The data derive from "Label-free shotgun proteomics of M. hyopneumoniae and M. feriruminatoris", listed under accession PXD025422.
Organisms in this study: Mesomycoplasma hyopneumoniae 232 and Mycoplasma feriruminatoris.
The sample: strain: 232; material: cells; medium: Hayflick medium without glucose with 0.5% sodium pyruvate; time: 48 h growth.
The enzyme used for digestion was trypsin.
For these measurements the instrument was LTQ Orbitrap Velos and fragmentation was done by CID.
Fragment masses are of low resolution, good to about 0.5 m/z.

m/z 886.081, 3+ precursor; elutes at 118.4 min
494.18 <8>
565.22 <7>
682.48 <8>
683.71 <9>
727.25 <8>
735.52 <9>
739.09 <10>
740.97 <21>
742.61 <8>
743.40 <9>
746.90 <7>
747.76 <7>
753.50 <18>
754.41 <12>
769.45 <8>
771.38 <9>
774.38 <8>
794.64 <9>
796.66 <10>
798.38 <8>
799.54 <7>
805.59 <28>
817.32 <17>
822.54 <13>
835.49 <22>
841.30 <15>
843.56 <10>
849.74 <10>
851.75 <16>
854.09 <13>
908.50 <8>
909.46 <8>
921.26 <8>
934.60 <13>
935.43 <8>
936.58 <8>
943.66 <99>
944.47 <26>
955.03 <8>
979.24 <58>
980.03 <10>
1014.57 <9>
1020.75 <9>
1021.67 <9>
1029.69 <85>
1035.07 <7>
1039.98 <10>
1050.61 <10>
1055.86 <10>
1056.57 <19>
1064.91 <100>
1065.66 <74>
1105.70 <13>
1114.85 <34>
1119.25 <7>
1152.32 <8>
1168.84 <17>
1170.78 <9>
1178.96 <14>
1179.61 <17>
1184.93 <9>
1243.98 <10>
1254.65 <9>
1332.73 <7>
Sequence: GLEEVATAYLEDWDRPEFMQEK
ID confidence: almost certain
Modified residues: none
Bond coverage: 11 of 21
Protein match: NADH oxidase (NOxase) (nox, Q601A3)
Organism: Mesomycoplasma hyopneumoniae
Neutral mass: 2655.221 Da
Residues the ladder does not order: G1-L2, V5-A6, D14-R15, P16-K22
Matched peaks:
683.71 y10 2+
740.97 y11 2+
753.50 b8-H2O
771.38 b8
805.59 y12 2+
908.50 y7
934.60 b9
935.43 b9 iso1
943.66 y14 2+
979.24 y15 2+
1029.69 y16 2+
1064.91 y17 2+ or y8
1114.85 y18 2+
1179.61 y9
1243.98 y20 2+